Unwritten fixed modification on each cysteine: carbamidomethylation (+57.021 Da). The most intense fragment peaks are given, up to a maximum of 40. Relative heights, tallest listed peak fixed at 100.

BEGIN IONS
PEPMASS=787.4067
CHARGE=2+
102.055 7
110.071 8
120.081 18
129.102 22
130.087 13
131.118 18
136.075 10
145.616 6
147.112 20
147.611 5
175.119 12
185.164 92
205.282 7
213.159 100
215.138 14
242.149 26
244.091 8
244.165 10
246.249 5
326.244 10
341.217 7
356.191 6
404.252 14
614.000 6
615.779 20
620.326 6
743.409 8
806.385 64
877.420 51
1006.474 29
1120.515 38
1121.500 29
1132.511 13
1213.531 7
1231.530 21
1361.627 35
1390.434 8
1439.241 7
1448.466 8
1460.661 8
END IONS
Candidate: IVLQNEAGEDTASVK (confidence 99%)
Mods: none
Chemical formula: C66H112N18O26
Theoretical neutral mass: 1572.7995 Da
Precursor mass error: -0.4 ppm
Bonds covered: 9 of 14
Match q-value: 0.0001
Source protein: Myosin-binding protein C, slow-type isoform X1 (mybpc1, A0AC58J6F6)
Species: Danio rerio
Neutral mass: 1572.799 Da
Residues whose order the peaks leave open: I1-V2, G8-E9, D10-T11, A12-V14
Peak annotations:
  102.055 imm(E)
  129.102 y1-H2O
  130.087 y1-NH3
  147.112 y1
  185.164 a2
  213.159 b2
  242.149 internal LQ
  244.091 internal NE
  326.244 b3
  341.217 internal VLQ
  356.191 internal LQN
  404.252 y4
  615.779 y12-H2O^2
  620.326 y6
  806.385 y8
  877.420 y9
  1006.474 y10
  1120.515 y11
  1231.530 y12-NH3

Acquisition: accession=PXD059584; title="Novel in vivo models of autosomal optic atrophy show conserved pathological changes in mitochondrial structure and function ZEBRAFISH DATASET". Taxon: Danio rerio. Sample details: material: larval heads. Digestion enzyme: trypsin. MS instrument: Q Exactive. The software merged each recognised isotope cluster into one peak at charge 1.